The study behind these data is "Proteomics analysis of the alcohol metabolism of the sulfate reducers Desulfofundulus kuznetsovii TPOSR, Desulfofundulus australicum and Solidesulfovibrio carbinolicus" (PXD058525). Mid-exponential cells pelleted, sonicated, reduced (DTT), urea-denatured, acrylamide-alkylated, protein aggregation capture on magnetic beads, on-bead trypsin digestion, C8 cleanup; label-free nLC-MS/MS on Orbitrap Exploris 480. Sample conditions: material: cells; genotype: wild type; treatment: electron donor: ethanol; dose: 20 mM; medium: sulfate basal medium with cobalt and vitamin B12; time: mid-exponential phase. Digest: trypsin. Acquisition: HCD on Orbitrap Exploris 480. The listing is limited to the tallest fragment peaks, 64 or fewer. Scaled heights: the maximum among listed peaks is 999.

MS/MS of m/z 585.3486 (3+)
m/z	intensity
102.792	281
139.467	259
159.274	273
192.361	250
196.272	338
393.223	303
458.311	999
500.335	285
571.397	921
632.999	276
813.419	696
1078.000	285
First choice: GLERDELLASVIGLLR, probability 0.60
Annotation: y4 = 458.311 | y5 = 571.397 | b7 = 813.419